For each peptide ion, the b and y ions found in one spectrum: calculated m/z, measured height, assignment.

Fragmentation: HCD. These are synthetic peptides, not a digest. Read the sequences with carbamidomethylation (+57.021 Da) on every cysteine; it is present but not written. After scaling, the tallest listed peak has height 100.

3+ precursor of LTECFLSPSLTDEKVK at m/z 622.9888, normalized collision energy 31
<pre>
147.113 (9.0) = y1
215.139 (26.1) = b2
246.181 (6.4) = y2
344.182 (2.6) = b3
360.200 (5.8) = y6²⁺
374.276 (5.6) = y3
416.742 (2.3) = y7²⁺
503.319 (19.1) = y4
504.212 (9.1) = b4
508.785 (62.9) = y9²⁺
552.301 (23.7) = y10²⁺
608.843 (9.4) = y11²⁺
618.346 (18.3) = y5
651.281 (15.1) = b5
682.377 (11.0) = y12²⁺
719.393 (51.3) = y6
762.392 (14.7) = y13²⁺
764.365 (5.5) = b6
826.914 (8.6) = y14²⁺
832.477 (26.5) = y7
851.397 (5.4) = b7
877.438 (10.4) = y15²⁺
919.509 (35.7) = y8
1016.562 (100.0) = y9
1035.482 (3.2) = b9
1103.594 (53.4) = y10
1216.678 (17.5) = y11
1363.747 (5.7) = y12
</pre>

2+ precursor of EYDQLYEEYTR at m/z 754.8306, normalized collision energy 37
<pre>
175.119 (26.5) = y1
276.167 (11.9) = y2
293.113 (23.4) = b2
408.140 (4.8) = b3
439.230 (30.6) = y3
568.273 (40.3) = y4
649.283 (2.0) = b5
697.315 (48.7) = y5
860.378 (100.0) = y6
973.463 (41.5) = y7
1101.521 (14.4) = y8
1216.548 (21.0) = y9
1379.611 (0.7) = y10
</pre>

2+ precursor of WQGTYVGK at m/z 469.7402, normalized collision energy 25
<pre>
147.113 (4.4) = y1
204.134 (21.2) = y2
303.203 (9.1) = y3
315.145 (22.0) = b2
372.167 (0.6) = b3
376.701 (1.9) = y7²⁺
466.266 (4.0) = y4
567.314 (5.0) = y5
624.335 (100.0) = y6
752.394 (27.7) = y7
</pre>

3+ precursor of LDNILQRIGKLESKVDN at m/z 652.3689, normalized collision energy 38
<pre>
133.061 (28.0) = y1
229.118 (72.4) = b2
248.088 (22.3) = y2
343.161 (100.0) = b3
347.156 (5.8) = y3
427.248 (2.6) = b7²⁺
456.245 (14.3) = b4
475.251 (12.5) = y4
562.283 (21.5) = y5
569.329 (3.8) = b5
576.348 (3.4) = b10²⁺
629.859 (6.2) = y11²⁺
632.890 (3.7) = b11²⁺
693.889 (19.4) = y12²⁺
750.431 (49.0) = y13²⁺
804.410 (10.2) = y7
804.975 (3.5) = b14²⁺
806.973 (11.0) = y14²⁺
853.489 (10.7) = b7
854.509 (6.4) = b15²⁺
863.994 (13.4) = y15²⁺
921.508 (13.5) = y16²⁺
932.505 (2.5) = y8
989.526 (5.9) = y9
1023.595 (5.2) = b9
1151.690 (6.6) = b10
1264.774 (1.8) = b11
</pre>

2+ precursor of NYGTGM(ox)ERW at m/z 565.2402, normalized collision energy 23
<pre>
205.097 (3.8) = y1
278.114 (42.0) = b2
335.135 (6.7) = b3
361.198 (2.3) = y2
398.176 (1.6) = y6²⁺
426.687 (3.4) = y7²⁺
436.183 (7.1) = b4
463.195 (2.2) = b8²⁺
490.241 (3.5) = y3
493.204 (0.4) = b5
508.219 (21.5) = y8²⁺
637.276 (2.7) = y4
640.240 (0.8) = b6
694.298 (19.8) = y5
769.282 (0.6) = b7
795.345 (14.3) = y6
852.367 (100.0) = y7
925.383 (2.3) = b8
1015.430 (1.3) = y8
</pre>

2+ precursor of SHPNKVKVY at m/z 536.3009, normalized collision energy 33
<pre>
182.081 (32.0) = y1
225.098 (100.0) = b2
281.150 (5.9) = y2
396.230 (3.3) = b7²⁺
409.245 (7.0) = y3
424.255 (3.6) = y7²⁺
445.764 (7.1) = b8²⁺
492.785 (3.2) = y8²⁺
564.289 (1.3) = b5
636.408 (2.3) = y5
663.357 (3.3) = b6
750.451 (1.8) = y6
791.452 (2.3) = b7
847.504 (42.0) = y7
</pre>

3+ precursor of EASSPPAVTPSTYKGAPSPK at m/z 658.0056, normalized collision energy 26
<pre>
201.087 (6.1) = b2
244.166 (1.4) = y2
288.119 (2.7) = b3
375.151 (3.5) = b4
428.250 (1.4) = y4
472.204 (0.5) = b5
556.309 (3.2) = y6
566.803 (5.5) = y11²⁺
617.327 (13.8) = y12²⁺
666.862 (5.0) = y13²⁺
684.404 (0.5) = y7
702.380 (5.3) = y14²⁺
750.906 (42.2) = y15²⁺
799.433 (100.0) = y16²⁺
842.949 (10.1) = y17²⁺
847.467 (0.4) = y8
886.465 (12.5) = y18²⁺
1035.547 (0.5) = y10
1132.600 (6.4) = y11
1233.647 (2.9) = y12
1332.716 (0.4) = y13
1500.806 (0.5) = y15
</pre>

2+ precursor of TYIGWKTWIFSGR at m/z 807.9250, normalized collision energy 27
<pre>
175.119 (52.1) = y1
265.118 (72.7) = b2
435.224 (26.6) = b4
466.241 (35.5) = y4
579.325 (18.0) = y5
619.327 (42.0) = y10²⁺
675.870 (86.8) = y11²⁺
757.401 (38.3) = y12²⁺
765.404 (65.0) = y6
866.452 (100.0) = y7
994.547 (59.5) = y8
1180.626 (21.9) = y9
1237.648 (67.9) = y10
1350.732 (34.6) = y11
</pre>

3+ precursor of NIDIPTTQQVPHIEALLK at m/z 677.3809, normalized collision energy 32
<pre>
147.113 (32.4) = y1
187.144 (10.4) = y3²⁺
228.134 (74.1) = b2
260.197 (14.6) = y2
343.161 (100.0) = b3
444.318 (6.7) = y4
456.245 (8.4) = b4
573.361 (5.9) = y5
688.898 (11.8) = y12²⁺
739.422 (8.6) = y13²⁺
787.949 (73.8) = y14²⁺
883.452 (5.6) = b8
920.556 (84.0) = y8
1019.625 (16.7) = y9
1147.683 (11.7) = y10
</pre>